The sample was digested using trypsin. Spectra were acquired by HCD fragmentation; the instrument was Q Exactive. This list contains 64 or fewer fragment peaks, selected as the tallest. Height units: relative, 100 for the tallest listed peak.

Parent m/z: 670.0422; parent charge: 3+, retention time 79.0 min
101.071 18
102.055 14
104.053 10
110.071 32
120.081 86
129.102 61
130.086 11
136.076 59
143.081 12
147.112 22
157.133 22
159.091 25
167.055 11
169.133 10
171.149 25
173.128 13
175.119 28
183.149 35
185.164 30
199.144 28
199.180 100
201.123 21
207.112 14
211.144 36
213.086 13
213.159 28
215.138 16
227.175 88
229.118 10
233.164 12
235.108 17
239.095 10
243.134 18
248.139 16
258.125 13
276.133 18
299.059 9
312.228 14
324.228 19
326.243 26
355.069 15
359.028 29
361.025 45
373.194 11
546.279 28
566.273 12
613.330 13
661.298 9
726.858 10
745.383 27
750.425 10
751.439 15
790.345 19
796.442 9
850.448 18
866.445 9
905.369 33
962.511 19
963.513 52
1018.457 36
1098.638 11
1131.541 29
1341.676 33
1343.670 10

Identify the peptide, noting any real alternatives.
ILVVIEPLLIDEDHYAR
Assignment confidence: 99%

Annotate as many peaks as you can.
imm(E) at 102.055, imm(H) at 110.071, imm(Y) at 136.076, y1 at 175.119, a2 at 199.180, b2 at 227.175, internal-LVV at 312.228, internal-PLL at 324.228, b3 at 326.243, y4 at 546.279, y9++ at 566.273, y5 at 661.298, y12-H2O++ at 726.858, y6 at 790.345, y7 at 905.369, y8 at 1018.457, y9 at 1131.541, y11 at 1341.676